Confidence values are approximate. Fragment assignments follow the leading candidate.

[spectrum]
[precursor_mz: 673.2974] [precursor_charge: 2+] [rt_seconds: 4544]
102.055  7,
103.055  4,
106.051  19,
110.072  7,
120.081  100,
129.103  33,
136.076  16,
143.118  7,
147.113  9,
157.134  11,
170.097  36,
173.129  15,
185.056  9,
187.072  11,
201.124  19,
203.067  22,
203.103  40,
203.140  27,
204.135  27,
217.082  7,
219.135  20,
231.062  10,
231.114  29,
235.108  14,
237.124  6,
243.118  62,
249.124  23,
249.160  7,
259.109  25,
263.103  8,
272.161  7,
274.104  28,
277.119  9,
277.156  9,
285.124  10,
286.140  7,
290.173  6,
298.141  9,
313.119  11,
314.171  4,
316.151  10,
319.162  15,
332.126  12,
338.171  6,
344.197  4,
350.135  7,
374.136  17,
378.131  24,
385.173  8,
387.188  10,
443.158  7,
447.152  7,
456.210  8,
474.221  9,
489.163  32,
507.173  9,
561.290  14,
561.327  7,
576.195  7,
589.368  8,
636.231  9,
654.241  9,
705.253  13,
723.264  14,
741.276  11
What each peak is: y1+ +S at 106.051 | y2+ +L at 219.135 | y3+ +A at 290.173 | b2+ +EF at 277.119 | b4+ +DD at 507.173 | b5+ +F at 654.241 | b6+ +S at 741.276 | y2-H2O+ at 201.124 | y3-H2O+ at 272.161 | y4-H2O+ at 387.188 | y5-H2O+ at 474.221 | b2-H2O+ at 259.109 | b3-H2O+ at 374.136 | b4-H2O+ at 489.163 | b5-H2O+ at 636.231 | b6-H2O+ at 723.264 | a1+ at 102.055 | a2+ at 249.124 | internal SDA at 274.104 | internal LSD-H2O at 298.141 | internal LSD at 316.151 | internal DFS-H2O at 332.126 | internal DFS at 350.135 | internal FDD at 378.131 | immonium F at 120.081
Candidates: {"EFDDFSLSDALS": 0.99}
Modifications: none | Calculated mass: 1344.5721 Da | Precursor error: +6.0 ppm | Cleavages seen: 7 of 11 | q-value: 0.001 | Taxon: Equus caballus | Precursor neutral mass: 1344.580 Da

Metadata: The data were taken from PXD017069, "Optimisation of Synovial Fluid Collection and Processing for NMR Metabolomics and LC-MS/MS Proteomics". Species: Equus caballus. Recorded for this sample: material: synovial fluid; digestion: Lys-C then trypsin. Enzymatic digestion was performed using trypsin. The instrument used was Q Exactive.